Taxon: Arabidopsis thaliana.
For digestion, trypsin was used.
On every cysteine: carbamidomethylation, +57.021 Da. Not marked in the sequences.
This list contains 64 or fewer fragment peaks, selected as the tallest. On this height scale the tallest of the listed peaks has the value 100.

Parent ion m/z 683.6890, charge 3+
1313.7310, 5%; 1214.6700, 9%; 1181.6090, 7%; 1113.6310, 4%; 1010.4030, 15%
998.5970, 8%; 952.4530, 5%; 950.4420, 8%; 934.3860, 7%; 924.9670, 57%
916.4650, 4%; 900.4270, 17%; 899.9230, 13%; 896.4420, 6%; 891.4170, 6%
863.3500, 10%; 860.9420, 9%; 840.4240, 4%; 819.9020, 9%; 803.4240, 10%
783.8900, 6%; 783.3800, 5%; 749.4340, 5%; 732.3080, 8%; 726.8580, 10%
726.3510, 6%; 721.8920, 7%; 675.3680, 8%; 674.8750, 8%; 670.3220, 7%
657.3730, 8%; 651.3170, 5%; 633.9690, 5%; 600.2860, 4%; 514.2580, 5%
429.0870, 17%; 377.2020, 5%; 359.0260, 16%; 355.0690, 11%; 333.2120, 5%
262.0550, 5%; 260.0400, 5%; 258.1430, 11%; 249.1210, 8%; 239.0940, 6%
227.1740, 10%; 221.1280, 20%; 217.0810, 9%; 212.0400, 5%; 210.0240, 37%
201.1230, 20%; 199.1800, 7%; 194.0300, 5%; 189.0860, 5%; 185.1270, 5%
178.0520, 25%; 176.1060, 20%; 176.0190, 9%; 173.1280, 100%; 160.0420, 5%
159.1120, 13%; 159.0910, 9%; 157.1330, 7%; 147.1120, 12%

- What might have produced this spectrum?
  SIGADYEVTDGERLPLSVK
Conf.: firm, 99%

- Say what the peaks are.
  a2 at 173.13 | y17++ at 924.97 | b2 at 201.12 | y1 at 147.11 | b3 at 258.14 | y14++ at 803.42 | y11 at 1214.67 | y15++ at 860.94 | y9 at 998.60 | y12++ at 657.37 | y13++ at 721.89 | y12 at 1313.73 | y3 at 333.21 | y10 at 1113.63 | y17-NH3++ at 916.47

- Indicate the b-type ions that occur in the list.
  b2 and b3.

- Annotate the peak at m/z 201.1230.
  The signal at m/z 201.1230 corresponds to b2, namely the first 2 residues (SI), charge 1+.

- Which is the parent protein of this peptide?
  Coatomer subunit beta'-2 (At1g52360, Q9C827), residues 329 to 347; number of other genes with the same peptide: 3.